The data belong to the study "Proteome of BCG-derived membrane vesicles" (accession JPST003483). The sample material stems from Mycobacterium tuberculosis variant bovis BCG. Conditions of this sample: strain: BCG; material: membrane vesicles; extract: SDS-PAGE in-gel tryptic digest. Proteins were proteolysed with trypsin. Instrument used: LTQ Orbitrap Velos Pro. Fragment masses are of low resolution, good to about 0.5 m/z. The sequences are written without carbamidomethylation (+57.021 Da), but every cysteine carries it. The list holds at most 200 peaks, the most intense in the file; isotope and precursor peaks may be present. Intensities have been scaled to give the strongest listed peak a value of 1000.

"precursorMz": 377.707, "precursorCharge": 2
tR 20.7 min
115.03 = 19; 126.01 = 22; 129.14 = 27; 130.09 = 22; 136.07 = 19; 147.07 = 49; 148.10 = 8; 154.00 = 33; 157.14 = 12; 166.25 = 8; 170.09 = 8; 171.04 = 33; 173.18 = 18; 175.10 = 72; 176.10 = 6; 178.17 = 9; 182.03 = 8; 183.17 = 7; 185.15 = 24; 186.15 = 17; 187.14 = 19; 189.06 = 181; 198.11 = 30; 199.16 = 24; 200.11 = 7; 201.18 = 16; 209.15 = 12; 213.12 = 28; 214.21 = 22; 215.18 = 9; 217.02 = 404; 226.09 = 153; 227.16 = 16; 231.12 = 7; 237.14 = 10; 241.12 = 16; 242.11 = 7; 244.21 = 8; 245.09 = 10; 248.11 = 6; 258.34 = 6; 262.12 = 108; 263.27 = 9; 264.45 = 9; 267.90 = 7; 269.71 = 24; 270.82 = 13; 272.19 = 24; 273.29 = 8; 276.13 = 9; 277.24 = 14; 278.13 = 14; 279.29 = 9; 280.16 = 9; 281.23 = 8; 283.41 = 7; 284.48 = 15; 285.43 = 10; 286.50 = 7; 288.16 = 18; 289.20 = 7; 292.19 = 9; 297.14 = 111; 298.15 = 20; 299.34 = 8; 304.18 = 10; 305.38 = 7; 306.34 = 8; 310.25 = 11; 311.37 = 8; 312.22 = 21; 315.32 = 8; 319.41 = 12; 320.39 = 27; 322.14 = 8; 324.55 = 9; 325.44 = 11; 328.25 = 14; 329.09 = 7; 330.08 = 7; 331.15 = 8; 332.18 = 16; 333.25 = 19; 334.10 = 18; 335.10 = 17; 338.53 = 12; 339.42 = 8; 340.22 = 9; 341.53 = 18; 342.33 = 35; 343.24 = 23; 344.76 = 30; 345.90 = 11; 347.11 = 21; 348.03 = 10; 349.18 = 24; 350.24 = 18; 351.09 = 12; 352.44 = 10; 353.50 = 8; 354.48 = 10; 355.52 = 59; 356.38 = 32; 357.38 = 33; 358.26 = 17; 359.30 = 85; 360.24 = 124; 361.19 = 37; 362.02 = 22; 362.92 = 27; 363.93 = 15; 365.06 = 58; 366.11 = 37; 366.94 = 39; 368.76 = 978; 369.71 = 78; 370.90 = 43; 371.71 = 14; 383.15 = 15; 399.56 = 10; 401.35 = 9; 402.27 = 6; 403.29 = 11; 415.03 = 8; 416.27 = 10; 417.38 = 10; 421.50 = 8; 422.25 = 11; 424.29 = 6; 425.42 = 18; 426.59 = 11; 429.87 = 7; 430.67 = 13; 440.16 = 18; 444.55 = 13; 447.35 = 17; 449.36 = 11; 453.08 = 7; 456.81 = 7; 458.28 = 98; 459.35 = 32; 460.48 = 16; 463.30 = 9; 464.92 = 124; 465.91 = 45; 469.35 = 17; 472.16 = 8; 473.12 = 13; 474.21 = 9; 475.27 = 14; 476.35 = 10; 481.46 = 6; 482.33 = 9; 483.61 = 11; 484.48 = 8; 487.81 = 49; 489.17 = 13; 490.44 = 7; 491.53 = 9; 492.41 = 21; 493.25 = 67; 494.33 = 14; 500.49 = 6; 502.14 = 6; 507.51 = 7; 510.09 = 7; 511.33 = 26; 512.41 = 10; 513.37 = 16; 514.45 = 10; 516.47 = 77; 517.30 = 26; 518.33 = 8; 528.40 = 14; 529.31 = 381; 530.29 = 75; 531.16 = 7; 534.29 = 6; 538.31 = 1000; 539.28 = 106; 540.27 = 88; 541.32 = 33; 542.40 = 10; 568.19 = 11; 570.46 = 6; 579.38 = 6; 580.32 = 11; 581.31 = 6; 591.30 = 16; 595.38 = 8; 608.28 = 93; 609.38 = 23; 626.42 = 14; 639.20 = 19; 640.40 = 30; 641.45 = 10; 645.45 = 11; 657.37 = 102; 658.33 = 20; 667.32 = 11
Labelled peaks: y1 (147.07), y2 (262.12), y3 (361.19), y4 (458.28), y5 (529.31), y6 (657.37), b2 (226.09), b3 (297.14), b5 (493.25), b6 (608.28), y5-H2O (511.33), a2 (198.11), precursor-H2O(2+) (368.76), y4 13C (459.35), b5 13C (494.33), y5-H2O 13C (512.41), y5 13C (530.29), b6 13C (609.38), y6 13C (658.33)
Proposed sequence: PQAPVDK [99%]
PTMs: none
Formula: C33H55N9O11
Explained intensity: 33%
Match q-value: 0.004
Source protein: Glutamine synthetase (glnA1, P9WN39)
Organism: Mycobacterium tuberculosis
Cleavage: one end was not made by the enzyme